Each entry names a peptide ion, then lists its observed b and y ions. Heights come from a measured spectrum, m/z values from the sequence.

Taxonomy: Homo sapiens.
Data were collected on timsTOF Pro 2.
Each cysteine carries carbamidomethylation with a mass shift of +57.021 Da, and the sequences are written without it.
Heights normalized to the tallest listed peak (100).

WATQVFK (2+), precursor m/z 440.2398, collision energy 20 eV
258.124 | 100 "b2"
294.181 | 83 "y2"
393.250 | 60 "y3"
521.308 | 72 "y4"
586.298 | 90 "b5"
622.356 | 77 "y5"
693.393 | 79 "y6"

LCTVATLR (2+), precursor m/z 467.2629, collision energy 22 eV
274.122 | 11 "b2"
288.203 | 4 "y2"
375.170 | 10 "b3"
389.251 | 9 "y3"
460.288 | 18 "y4"
474.238 | 7 "b4"
545.275 | 4 "b5"
559.356 | 29 "y5"
660.404 | 100 "y6"
820.435 | 30 "y7"

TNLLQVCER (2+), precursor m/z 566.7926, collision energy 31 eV
216.098 | 48 "b2"
329.182 | 50 "b3"
464.192 | 38 "y3"
563.261 | 55 "y4"
691.319 | 100 "y5"
804.403 | 79 "y6"
917.487 | 64 "y7"

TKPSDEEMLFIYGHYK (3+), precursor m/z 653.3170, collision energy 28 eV
230.150 | 17 "b2"
310.176 | 7 "y2"
327.203 | 6 "b3"
334.164 | 7 "y5(2+)"
390.706 | 16 "y6(2+)"
394.177 | 10 "b7(2+)"
414.235 | 5 "b4"
447.235 | 11 "y3"
459.697 | 7 "b8(2+)"
464.240 | 14 "y7(2+)"
504.257 | 15 "y4"
516.239 | 20 "b9(2+)"
520.782 | 6 "y8(2+)"
529.262 | 5 "b5"
586.302 | 9 "y9(2+)"
589.774 | 7 "b10(2+)"
646.316 | 12 "b11(2+)"
658.304 | 7 "b6"
667.320 | 58 "y5"
772.858 | 10 "y12(2+)"
780.404 | 33 "y6"
787.347 | 16 "b7"
816.374 | 6 "y13(2+)"
824.887 | 11 "b14(2+)"
864.901 | 100 "y14(2+)"
906.419 | 8 "b15(2+)"
918.387 | 33 "b8"
927.472 | 40 "y7"
1031.471 | 33 "b9"
1040.556 | 12 "y8"
1171.597 | 1 "y9"
1178.540 | 13 "b10"
1291.624 | 5 "b11"